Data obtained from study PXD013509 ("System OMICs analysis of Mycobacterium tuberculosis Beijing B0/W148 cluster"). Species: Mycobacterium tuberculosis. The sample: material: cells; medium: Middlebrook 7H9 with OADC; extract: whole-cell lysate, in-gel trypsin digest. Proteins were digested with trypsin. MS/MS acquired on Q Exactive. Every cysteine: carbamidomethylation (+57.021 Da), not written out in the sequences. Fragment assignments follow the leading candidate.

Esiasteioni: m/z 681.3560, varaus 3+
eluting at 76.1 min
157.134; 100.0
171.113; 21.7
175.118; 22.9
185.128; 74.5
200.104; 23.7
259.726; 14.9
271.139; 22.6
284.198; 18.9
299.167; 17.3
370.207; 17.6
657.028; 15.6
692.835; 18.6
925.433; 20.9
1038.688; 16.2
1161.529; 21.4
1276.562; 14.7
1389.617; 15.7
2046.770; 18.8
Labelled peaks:
y1 +R 175.118
y7 925.433
y10 +DHV 1276.562
b2 +AI 185.128
b3 +V 284.198
a2 157.134
internal VA 171.113
internal AQ 200.104
internal AQA 271.139
internal VAQA 370.207
Proposed peptide: AIVAQAVLDHVTDEEYLR - probable
Explained intensity: 71%
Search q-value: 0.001
Source protein: Putative NAD(P)H nitroreductase Rv3131 (Rv3131, P9WIZ7)
Protein's organism: Mycobacterium tuberculosis
Measured neutral mass: 2041.046 Da
Order not fixed by the main ion series: A1-I2, A4-L8, D9-V11, T12-L17